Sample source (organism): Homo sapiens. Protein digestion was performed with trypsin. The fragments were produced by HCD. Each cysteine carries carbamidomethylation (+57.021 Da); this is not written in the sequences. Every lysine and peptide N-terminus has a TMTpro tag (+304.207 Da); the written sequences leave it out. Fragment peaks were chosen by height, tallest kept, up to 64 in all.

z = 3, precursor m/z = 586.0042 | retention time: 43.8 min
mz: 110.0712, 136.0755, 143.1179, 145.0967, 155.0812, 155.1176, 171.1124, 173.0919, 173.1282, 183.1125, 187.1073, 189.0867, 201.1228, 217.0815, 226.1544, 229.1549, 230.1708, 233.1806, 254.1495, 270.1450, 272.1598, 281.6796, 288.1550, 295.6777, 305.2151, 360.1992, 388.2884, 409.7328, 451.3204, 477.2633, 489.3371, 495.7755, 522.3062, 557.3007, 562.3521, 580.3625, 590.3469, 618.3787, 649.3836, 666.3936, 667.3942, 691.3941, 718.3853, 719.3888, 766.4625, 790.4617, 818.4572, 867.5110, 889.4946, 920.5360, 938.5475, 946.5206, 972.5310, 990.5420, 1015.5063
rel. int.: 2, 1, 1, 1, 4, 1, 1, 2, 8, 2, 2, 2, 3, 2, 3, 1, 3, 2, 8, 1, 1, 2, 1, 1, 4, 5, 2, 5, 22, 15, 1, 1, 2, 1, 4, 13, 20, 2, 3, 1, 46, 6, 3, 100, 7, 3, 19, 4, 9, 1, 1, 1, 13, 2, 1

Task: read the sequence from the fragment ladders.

The precursor is at m/z 586.0042, its charge is 3+, and its neutral mass is 1754.991 Da.

y series | from C-terminus | start H2O + H+ (19.018):
y1 451.3204: +432.3026 = K(+304.21)
y2 580.3625: +129.0421 = E
y3 667.3942: +87.0317 = S
y4 766.4625: +99.0683 = V
y5 867.5110: +101.0485 = T
y6 938.5475: +71.0365 = A
Interval from the last y ion to the full peptide (MH+): 817.45 = unidentified residues

b ladder (N-terminus first), start = proton (1.007):
b2 477.2633: +476.2560 = perhaps D + G, after taking off the terminal +304.21 (order unknown)
b3 590.3469: +113.0836 = L/I
b4 719.3888: +129.0419 = E
b5 818.4572: +99.0684 = V
b6 889.4946: +71.0374 = A
b7 990.5420: +101.0474 = T

Partial sequence: <gap 476.2560>LEVATVSEK. L is written for L/I.

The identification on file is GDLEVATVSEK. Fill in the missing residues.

476.2560: (tmtpro)-GD, 476.256 by calculation
The whole peptide comes to 1754.991 Da, against 1754.991 measured.

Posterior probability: 99%
Identified fragments:
* 451.3204 = y1
* 580.3625 = y2
* 667.3942 = y3
* 766.4625 = y4
* 867.5110 = y5
* 938.5475 = y6
* 477.2633 = b2
* 590.3469 = b3
* 719.3888 = b4
* 818.4572 = b5
* 889.4946 = b6
* 990.5420 = b7
* 281.6796 = y2-H2O^2
* 649.3836 = y3-H2O
* 920.5360 = y6-H2O
* 972.5310 = b7-H2O
* 562.3521 = a3
* 691.3941 = a4
* 790.4617 = a5
* 143.1179 = VA-CO internal
* 145.0967 = AT-CO internal
* 155.0812 = AT-H2O internal
* 171.1124 = VA internal
* 173.0919 = AT internal
* 173.1282 = TV-CO internal
* 183.1125 = TV-H2O internal
* 187.1073 = VS internal
* 189.0867 = SE-CO internal
* 201.1228 = TV internal
* 217.0815 = SE internal
* 254.1495 = VAT-H2O internal
* 270.1450 = TVS-H2O internal
* 272.1598 = VAT internal
* 288.1550 = TVS internal
* 305.2151 = tag ion